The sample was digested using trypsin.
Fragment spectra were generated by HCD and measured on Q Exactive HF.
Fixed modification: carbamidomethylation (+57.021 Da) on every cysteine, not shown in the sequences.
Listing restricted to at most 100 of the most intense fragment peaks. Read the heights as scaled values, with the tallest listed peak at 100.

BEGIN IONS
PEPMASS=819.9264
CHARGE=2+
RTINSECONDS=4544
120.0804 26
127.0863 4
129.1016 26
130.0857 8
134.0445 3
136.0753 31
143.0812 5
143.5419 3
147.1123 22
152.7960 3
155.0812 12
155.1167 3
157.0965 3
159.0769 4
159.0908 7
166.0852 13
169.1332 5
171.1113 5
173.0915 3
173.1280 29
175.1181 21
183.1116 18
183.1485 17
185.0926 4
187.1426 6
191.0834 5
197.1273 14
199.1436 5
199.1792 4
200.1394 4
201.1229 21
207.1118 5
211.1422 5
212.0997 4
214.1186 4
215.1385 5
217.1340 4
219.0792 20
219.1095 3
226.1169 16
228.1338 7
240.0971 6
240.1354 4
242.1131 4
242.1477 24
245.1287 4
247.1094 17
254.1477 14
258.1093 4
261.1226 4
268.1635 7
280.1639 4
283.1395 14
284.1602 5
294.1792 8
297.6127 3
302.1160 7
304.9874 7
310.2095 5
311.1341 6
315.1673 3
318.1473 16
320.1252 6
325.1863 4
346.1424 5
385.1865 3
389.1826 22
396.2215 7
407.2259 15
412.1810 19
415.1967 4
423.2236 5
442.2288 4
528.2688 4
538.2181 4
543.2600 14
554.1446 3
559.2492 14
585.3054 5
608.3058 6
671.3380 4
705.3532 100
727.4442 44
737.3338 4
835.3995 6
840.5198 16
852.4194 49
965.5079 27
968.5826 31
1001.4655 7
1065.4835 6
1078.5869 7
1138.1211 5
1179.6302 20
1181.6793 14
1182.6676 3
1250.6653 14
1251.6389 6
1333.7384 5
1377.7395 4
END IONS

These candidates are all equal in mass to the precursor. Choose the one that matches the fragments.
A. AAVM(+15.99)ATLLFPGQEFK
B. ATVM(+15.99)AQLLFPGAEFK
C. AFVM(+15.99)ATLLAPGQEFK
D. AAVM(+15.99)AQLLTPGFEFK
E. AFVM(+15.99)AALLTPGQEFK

Candidate A.

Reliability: 99%
Ions assigned:
147.1123 y_1+
294.1792 y_2+
423.2236 y_3+
608.3058 y_5+
705.3532 y_6+
852.4194 y_7+
965.5079 y_8+
1078.5869 y_9+
1179.6302 y_10+
1250.6653 y_11+
143.0812 b_2+
242.1477 b_3+
389.1826 b_4+
129.1016 y_1-H2O+
130.0857 y_1-NH3+
835.3995 y_7-NH3+
325.1863 b_4-CH4SO+
396.2215 b_5-CH4SO+
543.2600 b_6-H2O+
283.1395 int(PGQ)
302.1160 int(M(+15.99)AT-H2O)
318.1473 int(AVM(+15.99))
320.1252 int(M(+15.99)AT)
412.1810 int(PGQE)
559.2492 int(PGQEF)
120.0804 imm(F)